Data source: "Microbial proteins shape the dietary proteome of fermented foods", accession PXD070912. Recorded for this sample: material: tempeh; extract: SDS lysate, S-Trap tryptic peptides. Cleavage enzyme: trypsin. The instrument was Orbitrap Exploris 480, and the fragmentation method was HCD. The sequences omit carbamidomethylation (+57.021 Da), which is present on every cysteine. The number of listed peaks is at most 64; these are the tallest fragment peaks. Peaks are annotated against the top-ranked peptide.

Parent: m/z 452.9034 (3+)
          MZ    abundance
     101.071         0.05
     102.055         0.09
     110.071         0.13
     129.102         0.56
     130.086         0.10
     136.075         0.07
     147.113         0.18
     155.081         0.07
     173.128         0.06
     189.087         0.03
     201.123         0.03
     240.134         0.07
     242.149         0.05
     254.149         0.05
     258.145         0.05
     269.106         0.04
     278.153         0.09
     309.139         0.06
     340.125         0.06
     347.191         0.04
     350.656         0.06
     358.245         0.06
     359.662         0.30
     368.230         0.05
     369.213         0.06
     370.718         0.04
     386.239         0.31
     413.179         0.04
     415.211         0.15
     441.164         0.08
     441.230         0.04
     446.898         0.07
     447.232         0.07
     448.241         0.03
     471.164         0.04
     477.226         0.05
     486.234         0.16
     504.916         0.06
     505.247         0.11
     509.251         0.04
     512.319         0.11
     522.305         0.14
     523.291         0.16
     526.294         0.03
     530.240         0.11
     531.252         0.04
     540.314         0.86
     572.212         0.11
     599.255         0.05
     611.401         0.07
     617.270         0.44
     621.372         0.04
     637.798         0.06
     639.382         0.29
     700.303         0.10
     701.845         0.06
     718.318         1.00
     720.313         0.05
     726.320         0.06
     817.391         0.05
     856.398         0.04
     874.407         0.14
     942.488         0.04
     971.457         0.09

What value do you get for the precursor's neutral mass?
It comes to 1355.688 Da, via (m/z − 1.00728) × 3.

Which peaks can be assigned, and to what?
147.113 = y1, 278.153 = y2, 415.211 = y3, 530.240 = y4, 617.270 = y5, 309.139 = y5^2, 718.318 = y6, 359.662 = y6^2, 817.391 = y7, 874.407 = y8, 971.457 = y9, 486.234 = y9^2, 386.239 = b4, 242.149 = b5^2, 540.314 = b6, 639.382 = b7, 370.718 = b8^2, 942.488 = b10, 129.102 = y1-18, 130.086 = y1-17, 599.255 = y5-18, 700.303 = y6-18, 350.656 = y6-18^2, 856.398 = y8-18, 477.226 = y9-18^2, 368.230 = b4-18, 369.213 = b4-17, 522.305 = b6-18, 523.291 = b6-17, 621.372 = b7-18, 358.245 = a4, 512.319 = a6, 446.898 = precursor-18^3, 155.081 = int(PG), 173.128 = int(SI-28), 189.087 = int(TS), 201.123 = int(SI), 240.134 = int(GSI-18), 254.149 = int(PGV), 258.145 = int(GSI), 269.106 = int(HM), 340.125 = int(SDH), 471.164 = int(SDHM), 110.071 = imm H, 447.232 = precursor-18^3 M+1

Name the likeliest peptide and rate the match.
KGSIPGVTSDHMK, very high, 99%

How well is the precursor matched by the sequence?
Computed m/z 452.9029, giving +1.2 ppm error.

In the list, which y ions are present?
y1, y2, y3, y4, y5, y6, y7, y8 and y9.

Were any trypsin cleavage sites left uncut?
The sequence shows 1: after K1.